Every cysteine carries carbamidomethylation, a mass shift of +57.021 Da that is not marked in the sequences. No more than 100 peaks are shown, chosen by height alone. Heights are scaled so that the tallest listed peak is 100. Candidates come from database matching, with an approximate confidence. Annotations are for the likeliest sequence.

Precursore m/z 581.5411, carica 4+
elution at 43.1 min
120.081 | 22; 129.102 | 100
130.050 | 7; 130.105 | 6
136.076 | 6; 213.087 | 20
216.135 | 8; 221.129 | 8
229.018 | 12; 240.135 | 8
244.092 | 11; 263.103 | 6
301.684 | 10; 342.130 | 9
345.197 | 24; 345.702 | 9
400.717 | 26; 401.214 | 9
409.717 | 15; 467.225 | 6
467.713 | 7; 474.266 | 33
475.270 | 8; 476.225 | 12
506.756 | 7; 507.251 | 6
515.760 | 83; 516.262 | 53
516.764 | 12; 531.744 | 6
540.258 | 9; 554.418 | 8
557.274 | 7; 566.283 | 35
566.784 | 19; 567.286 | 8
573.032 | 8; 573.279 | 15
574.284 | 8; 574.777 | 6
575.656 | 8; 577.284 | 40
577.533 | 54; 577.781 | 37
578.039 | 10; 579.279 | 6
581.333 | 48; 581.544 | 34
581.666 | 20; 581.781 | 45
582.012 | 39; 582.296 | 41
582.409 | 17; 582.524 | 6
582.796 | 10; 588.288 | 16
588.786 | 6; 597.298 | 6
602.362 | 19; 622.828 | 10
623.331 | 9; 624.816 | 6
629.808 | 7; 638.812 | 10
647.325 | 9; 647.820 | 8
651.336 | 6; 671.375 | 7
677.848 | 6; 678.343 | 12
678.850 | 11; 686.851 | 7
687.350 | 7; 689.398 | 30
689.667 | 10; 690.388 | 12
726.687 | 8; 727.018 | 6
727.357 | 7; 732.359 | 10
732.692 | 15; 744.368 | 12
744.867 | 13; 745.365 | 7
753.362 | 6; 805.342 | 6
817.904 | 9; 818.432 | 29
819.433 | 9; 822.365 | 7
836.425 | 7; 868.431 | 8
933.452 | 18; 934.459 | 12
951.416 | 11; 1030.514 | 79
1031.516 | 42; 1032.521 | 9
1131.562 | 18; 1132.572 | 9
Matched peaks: y4 (474.27) | y5 (602.36) | y5++ (301.68) | y6 (689.40) | y6++ (345.20) | y7 (818.43) | y7++ (409.72) | y8 (933.45) | y9 (1030.51) | y9++ (515.76) | y10 (1131.56) | y10++ (566.28) | y11++ (622.83) | y12++ (686.85) | y13++ (744.37) | y14++ (817.90) | y15++ (868.43) | y15+++ (579.28) | y19+++ (732.36) | b5 (588.29) | b7 (836.43) | b8++ (476.23) | b9++ (540.26) | b11++ (647.33) | b13++ (753.36) | y6-H2O (671.38) | y7-H2O++ (400.72) | y9-H2O++ (506.76) | y9-NH3++ (507.25) | y10-H2O++ (557.27) | y12-H2O++ (677.85) | y12-NH3++ (678.34) | b2-H2O (240.14) | b8-H2O++ (467.23) | b8-NH3++ (467.71) | b9-NH3++ (531.74) | b11-NH3++ (638.81) | parent-NH3++++ (577.28) | parent++++ (581.54) | int(PD) (213.09) | int(SK) (216.14) | int(DQ) (244.09) | int(FD) (263.10) | int(PDE) (342.13) | imm. F (120.08) | y6++ M+1 (345.70) | y7-H2O++ M+1 (401.21) | y4 M+1 (475.27) | y9++ M+1 (516.26) | y9++ M+2 (516.76) | y10++ M+1 (566.78) | y10++ M+2 (567.29) | parent-NH3++++ M+1 (577.53) | parent-NH3++++ M+2 (577.78) | y11++ M+1 (623.33) | y12-NH3++ M+1 (678.85) | y12++ M+1 (687.35) | y19+++ M+1 (732.69) | y13++ M+1 (744.87) | y13++ M+2 (745.37) | y7 M+1 (819.43) | y8 M+1 (934.46) | y9 M+1 (1031.52) | y9 M+2 (1032.52) | y10 M+1 (1132.57)
Peptide: KEDSKTFDQLTPDESKERLG
Est. probability: 99%
Molecular formula: C98H159N27O38 | Error: +0.6 ppm | Protein's organism: Homo sapiens | Measured neutral mass: 2322.135 Da

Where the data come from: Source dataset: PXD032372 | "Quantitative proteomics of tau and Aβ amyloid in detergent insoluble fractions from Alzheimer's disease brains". Derived from Homo sapiens. Experimental condition: material: frontal cortex; clinical group: Alzheimer's disease. Enzyme: Lys-N. The measurements used Orbitrap Eclipse as the mass spectrometer and HCD for fragmentation.